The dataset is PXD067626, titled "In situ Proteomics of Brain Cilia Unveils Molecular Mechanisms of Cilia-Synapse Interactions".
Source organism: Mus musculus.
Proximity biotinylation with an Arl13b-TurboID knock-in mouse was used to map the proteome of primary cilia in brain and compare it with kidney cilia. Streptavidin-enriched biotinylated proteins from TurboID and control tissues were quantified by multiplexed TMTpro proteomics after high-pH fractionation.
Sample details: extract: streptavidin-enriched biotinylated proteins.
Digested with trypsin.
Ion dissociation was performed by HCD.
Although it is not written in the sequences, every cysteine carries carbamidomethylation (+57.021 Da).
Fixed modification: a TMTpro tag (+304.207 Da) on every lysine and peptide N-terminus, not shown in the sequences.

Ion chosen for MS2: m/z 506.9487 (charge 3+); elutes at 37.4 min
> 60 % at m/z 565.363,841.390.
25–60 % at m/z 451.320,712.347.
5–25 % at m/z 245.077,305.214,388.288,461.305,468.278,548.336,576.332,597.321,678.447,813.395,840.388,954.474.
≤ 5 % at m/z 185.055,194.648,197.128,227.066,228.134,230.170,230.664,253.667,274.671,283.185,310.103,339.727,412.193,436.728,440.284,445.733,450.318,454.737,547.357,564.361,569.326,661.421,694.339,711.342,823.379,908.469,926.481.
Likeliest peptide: YEDEINK, confident
Modifications: only the fixed ones; Elemental formula: C55[13C]14H109N11[15N]4O22; Precursor error: +1.3 ppm; Matched intensity: 87%; Measured neutral mass: 1517.824 Da; Stretches of unproven order: none
Ion assignments: {"int. ED-H2O": 227.066, "int. IN": 228.134, "int. ED": 245.077, "y2-NH3(2+)": 274.671, "y2(2+)": 283.185, "intact tag": 305.214, "y3(2+)": 339.727, "a1": 440.284, "y1": 451.320, "b1": 468.278, "y2-H2O": 547.357, "y2-NH3": 548.336, "y2": 565.363, "a2": 569.326, "b2": 597.321, "y3-NH3": 661.421, "y3": 678.447, "b3-H2O": 694.339, "b3": 712.347, "a4": 813.395, "b4-H2O": 823.379, "b4": 841.390, "a5": 926.481, "b5": 954.474}